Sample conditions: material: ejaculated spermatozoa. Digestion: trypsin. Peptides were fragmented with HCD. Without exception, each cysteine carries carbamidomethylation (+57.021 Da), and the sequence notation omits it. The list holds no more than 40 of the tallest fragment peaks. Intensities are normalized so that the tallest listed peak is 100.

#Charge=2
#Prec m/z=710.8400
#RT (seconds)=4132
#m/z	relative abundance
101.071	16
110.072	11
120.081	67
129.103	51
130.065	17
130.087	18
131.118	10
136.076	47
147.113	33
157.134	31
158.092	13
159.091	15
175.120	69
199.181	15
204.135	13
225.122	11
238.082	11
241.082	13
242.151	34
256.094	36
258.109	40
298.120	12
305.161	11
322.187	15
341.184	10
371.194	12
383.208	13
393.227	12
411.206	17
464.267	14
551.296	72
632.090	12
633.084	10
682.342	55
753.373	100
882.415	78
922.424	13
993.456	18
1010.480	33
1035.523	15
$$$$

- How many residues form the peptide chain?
  Residues: 12.

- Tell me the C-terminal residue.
  Residue: arginine (R).

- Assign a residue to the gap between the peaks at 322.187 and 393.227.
  The gap amounts to 71.040; the matching residue is alanine (A) at residue mass 71.037.

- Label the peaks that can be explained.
  175.120 is y1+ | 322.187 is y2+ | 393.227 is y3+ | 464.267 is y4+ | 551.296 is y5+ | 682.342 is y6+ | 753.373 is y7+ | 882.415 is y8+ | 1010.480 is y9+ | 298.120 is b2+ | 411.206 is b3+ | 158.092 is y1-NH3+ | 305.161 is y2-NH3+ | 993.456 is y9-NH3+ | 383.208 is a3+ | 242.151 is int. LQ | 258.109 is int. QE | 371.194 is int. LQE | 101.071 is Q immonium | 120.081 is F immonium | 159.091 is W immonium

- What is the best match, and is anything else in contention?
  1) [Gln->pyro-Glu]-QWLQEAMSAAFR, very strong

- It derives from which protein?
  Hsp70-binding protein 1 (HSPBP1, Q9NZL4), residues 73 to 84.

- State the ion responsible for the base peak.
  The signal at m/z 753.373 corresponds to y7+, namely the last 7 residues (AMSAAFR), charge 1+.